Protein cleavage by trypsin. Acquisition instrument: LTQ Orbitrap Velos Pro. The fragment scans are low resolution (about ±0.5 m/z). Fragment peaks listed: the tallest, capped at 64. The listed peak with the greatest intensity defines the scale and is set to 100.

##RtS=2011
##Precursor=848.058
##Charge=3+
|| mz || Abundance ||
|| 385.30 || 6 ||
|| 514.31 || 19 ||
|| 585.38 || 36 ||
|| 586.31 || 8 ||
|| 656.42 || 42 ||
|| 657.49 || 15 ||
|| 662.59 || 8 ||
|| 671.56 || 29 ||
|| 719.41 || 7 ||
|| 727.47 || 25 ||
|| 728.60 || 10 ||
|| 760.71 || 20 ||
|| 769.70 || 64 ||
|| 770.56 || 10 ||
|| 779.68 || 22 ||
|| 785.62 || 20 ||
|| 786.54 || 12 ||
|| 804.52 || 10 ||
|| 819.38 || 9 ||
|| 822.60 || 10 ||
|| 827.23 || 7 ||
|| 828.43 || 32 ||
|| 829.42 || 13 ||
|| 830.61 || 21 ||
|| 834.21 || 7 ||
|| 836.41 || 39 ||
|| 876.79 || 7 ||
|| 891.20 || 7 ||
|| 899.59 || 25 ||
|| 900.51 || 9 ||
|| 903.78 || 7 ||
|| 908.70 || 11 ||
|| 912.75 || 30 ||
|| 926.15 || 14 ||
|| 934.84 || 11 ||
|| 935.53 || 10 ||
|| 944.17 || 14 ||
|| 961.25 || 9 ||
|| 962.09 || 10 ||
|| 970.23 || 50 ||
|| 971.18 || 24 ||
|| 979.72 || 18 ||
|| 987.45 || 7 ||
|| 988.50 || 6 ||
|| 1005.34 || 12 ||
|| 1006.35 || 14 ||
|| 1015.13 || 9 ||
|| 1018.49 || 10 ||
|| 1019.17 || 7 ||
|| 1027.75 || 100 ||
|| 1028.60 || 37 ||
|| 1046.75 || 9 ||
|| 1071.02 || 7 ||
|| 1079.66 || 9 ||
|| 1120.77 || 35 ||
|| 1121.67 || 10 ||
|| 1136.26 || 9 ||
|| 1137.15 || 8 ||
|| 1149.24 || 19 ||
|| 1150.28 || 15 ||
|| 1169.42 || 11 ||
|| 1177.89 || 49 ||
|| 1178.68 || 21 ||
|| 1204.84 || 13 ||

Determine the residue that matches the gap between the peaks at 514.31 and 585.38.
With a residue mass of 71.04, alanine (A) matches the gap of 71.07.

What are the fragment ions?
y3: 385.30
y4: 514.31
y5: 585.38
y6: 656.42
y6 iso1: 657.49
y13(2+): 671.56
b7: 719.41
y7: 727.47
y7 iso1: 728.60
y15(2+): 769.70
y24(3+): 819.38
b16(2+): 822.60
y8: 828.43
y8 iso1: 829.42
b8: 834.21
b9: 891.20
y9 or b18-H2O(2+): 899.59
b18(2+): 908.70
y18(2+): 912.75
b19(2+): 944.17
y19(2+): 970.23
b20(2+): 979.72
b10-H2O: 987.45
b10: 1005.34
b21(2+): 1015.13
y20(2+): 1027.75
b22(2+): 1079.66
y21(2+): 1120.77
b23(2+): 1136.26
y22(2+): 1149.24
y23(2+): 1177.89

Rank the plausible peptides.
STGGWDDDGNPVHGTFATAAAELPR (firm, 99%)

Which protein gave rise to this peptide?
Alpha-1,4-glucan:maltose-1-phosphate maltosyltransferase (glgE, P9WQ17), residues 241 to 265.

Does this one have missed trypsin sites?
No.

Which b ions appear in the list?
b7, b8, b9, b10, b16, b18, b19, b20, b21, b22 and b23.

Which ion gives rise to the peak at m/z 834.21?
At m/z 834.21: b8, corresponding to the first 8 residues (STGGWDDD), charge 1+.